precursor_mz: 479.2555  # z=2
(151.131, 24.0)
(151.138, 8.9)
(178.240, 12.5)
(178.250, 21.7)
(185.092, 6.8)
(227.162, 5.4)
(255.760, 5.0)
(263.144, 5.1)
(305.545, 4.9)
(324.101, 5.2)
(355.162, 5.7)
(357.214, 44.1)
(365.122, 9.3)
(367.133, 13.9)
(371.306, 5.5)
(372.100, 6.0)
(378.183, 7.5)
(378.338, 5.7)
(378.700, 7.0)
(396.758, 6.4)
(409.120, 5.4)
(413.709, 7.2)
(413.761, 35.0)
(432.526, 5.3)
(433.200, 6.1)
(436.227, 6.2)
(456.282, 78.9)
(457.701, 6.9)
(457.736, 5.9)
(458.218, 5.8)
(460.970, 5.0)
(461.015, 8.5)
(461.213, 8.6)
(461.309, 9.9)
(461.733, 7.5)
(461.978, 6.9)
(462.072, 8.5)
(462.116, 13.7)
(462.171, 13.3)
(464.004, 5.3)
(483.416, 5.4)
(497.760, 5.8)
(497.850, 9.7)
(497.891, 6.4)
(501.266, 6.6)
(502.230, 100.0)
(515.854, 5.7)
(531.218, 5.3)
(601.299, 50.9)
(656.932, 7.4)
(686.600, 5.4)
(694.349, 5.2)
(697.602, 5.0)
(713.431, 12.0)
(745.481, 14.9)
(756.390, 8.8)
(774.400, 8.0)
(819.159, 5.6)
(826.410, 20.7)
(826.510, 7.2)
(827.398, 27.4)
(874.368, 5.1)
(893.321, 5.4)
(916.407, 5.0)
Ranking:
#1 APDAFVGPAL (fairly confident, 90%)
Modified residues: none; Theoretical neutral mass: 956.4967 Da; Precursor error: -0.3 ppm; Bond coverage: 4 of 9; Species: Homo sapiens; Precursor neutral mass: 956.496 Da
Peak assignments: b4+ (355.162), y4+ (357.214), y5+ (456.282), b5+ (502.230), b6+ (601.299), b9+ (826.410)

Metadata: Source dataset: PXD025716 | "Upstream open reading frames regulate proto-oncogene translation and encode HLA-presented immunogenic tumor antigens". Derived from Homo sapiens. Experimental condition: material: CD34-enriched hematopoietic progenitor cells from mobilized blood; clinical group: benign (no hematological malignancy); extract: HLA class I peptides (W6/32 immunoaffinity); method: nano-LC-MS/MS, Orbitrap Fusion Lumos, CID, positive. Enzyme: none (no digestion step). Note that fragmentation was by CID.